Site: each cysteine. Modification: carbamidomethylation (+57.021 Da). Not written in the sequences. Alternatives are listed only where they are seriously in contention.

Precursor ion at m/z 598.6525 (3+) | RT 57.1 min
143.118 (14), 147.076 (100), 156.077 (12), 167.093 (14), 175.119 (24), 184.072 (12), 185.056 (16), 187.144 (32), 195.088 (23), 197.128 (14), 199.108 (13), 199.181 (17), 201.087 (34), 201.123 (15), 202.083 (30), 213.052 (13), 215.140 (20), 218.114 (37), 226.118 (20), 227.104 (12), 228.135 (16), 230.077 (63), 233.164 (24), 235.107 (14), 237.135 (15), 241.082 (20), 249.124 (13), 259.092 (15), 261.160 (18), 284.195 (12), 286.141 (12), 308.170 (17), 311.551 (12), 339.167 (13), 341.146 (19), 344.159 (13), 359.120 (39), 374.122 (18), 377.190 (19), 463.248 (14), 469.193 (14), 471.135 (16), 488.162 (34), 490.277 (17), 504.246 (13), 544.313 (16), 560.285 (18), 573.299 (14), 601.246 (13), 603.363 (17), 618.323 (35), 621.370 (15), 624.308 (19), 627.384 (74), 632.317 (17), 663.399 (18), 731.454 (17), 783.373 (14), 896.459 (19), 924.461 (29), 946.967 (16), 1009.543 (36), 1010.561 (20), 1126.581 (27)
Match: NDEELNKLLGHVTIAQ (99%)
PTMs: none | Elemental formula: C77H128N22O27 | Monoisotopic mass: 1792.9319 Da | Mass error: +2.1 ppm | Share of listed intensity explained: 34%
Identified fragments:
147.08  y1
218.11  y2
230.08  b2
359.12  b3
488.16  b4
601.25  b5
1126.58  b10
632.32  b11++
201.09  y2-NH3
213.05  b2-NH3
471.14  b4-NH3
202.08  a2
284.20  int(LLG)
308.17  int(LGH)
374.12  int(DEE)

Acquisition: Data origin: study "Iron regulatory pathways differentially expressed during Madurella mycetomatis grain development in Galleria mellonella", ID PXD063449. Taxonomy: Madurella mycetomatis. Sample details: strain: MM55; material: mycelia; treatment: iron limitation; time: 7 days; medium: iron-deplete yeast nitrogen base with glucose and glutamine, pH 6.5; extract: SDS lysate, FASP tryptic digest. Protease for the digest: trypsin. Spectra were acquired by HCD fragmentation; the instrument was Q Exactive.